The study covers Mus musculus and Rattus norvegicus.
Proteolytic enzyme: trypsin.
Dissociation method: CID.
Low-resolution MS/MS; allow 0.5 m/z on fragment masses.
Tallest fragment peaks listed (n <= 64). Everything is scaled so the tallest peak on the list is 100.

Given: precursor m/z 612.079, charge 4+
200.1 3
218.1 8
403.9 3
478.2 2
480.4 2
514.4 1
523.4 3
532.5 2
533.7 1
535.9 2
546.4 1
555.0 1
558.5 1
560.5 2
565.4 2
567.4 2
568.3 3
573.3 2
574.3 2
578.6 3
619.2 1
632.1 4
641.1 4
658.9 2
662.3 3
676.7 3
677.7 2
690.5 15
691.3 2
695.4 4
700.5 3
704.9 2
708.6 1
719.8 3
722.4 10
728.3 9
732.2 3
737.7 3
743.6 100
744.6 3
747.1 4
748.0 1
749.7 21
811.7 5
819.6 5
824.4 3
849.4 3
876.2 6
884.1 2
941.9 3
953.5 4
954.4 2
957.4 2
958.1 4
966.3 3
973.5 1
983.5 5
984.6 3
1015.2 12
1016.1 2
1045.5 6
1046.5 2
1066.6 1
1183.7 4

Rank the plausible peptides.
* AKM[Oxidation]DELRPLIPVLEEYKADAK [99%]

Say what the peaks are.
[(218.1, "y2"), (532.5, "y5"), (641.1, "b11++"), (690.5, "b12++"), (695.4, "y6"), (743.6, "b19+++"), (747.1, "b13++"), (749.7, "y19+++"), (811.7, "b14++"), (824.4, "y7"), (876.2, "b15++"), (953.5, "y8"), (954.4, "y8 isotope"), (1183.7, "b10")]

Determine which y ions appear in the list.
y2, y5, y6, y7, y8 and y19.

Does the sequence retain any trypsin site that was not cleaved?
2; cleavage was missed after K2 and K17.